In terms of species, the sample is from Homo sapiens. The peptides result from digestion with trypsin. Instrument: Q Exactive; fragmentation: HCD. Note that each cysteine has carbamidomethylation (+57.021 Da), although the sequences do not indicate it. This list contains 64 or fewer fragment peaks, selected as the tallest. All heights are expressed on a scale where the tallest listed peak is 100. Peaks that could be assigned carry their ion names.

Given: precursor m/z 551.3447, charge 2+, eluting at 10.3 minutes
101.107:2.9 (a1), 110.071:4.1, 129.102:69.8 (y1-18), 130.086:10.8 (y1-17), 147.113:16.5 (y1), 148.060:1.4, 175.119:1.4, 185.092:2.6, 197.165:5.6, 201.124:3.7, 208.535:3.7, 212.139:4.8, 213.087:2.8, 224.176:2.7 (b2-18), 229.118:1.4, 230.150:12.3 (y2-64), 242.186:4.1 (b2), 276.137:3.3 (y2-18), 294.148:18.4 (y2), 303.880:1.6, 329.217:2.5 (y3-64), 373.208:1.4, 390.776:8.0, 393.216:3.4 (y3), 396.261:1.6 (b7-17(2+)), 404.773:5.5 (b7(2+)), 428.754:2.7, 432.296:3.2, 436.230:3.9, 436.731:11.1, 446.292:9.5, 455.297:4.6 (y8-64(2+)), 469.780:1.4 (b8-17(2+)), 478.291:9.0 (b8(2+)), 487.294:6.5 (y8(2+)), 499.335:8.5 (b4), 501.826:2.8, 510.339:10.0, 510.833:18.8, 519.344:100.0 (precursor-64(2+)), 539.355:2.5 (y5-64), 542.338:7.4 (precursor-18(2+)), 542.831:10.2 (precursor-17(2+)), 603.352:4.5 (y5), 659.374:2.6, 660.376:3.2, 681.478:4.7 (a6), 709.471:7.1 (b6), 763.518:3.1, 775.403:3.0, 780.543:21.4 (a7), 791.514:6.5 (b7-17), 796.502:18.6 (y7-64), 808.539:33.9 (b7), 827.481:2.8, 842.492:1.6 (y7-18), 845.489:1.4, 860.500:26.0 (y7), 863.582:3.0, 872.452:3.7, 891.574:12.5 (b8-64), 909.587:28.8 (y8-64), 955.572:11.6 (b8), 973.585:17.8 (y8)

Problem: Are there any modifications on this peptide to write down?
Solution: Yes, report oxidation on M8.

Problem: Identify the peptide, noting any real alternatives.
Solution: KLTRPLVM(ox)K
Estimated probability: 99%

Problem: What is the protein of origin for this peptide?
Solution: Copine-3 (CPNE3, O75131), residues 110 to 118.

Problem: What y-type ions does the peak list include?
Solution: y1, y2, y3, y5, y7 and y8.